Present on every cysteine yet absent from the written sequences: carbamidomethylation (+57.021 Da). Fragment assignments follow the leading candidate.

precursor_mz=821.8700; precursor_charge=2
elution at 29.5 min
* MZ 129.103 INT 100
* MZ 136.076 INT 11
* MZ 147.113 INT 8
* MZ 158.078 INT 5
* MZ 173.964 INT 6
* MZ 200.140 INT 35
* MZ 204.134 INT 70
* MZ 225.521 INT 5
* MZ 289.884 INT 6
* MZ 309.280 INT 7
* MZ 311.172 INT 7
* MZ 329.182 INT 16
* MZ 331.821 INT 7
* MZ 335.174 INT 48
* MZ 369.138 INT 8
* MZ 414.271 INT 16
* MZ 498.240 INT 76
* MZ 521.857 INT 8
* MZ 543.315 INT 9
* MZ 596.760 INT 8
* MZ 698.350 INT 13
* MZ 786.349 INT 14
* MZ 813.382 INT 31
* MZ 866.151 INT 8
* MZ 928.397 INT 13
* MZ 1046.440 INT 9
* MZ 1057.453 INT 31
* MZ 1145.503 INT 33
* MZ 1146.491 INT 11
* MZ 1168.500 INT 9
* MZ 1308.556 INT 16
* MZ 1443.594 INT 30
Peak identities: 129.103 [y1-18], 136.076 [imm. Y], 147.113 [y1], 200.140 [b2], 204.134 [y2], 311.172 [b3-18], 329.182 [b3], 335.174 [y3], 498.240 [y4], 698.350 [y6], 786.349 [y13(2+)], 813.382 [y7], 928.397 [y8], 1046.440 [b9], 1057.453 [y9], 1145.503 [b10], 1168.500 [y10-17], 1308.556 [b11], 1443.594 [y12]
Suggested sequence: AKEEQQ(deam)DDTVYMGK (prob. 98%)
Modified residues: deamidation on Q6
Chemical formula: C68H107N17O28S
Calculated monoisotopic mass: 1641.7192 Da
Precursor error: +3.8 ppm
Intensity explained: 85%
Cleavages seen: 12 of 13
Taxon: Homo sapiens
Neutral mass: 1641.725 Da
Residues the ladder does not order: E4-Q5

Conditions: The biological material was derived from Homo sapiens. Enzymatic digestion was performed using trypsin. Fragmentation mode: HCD.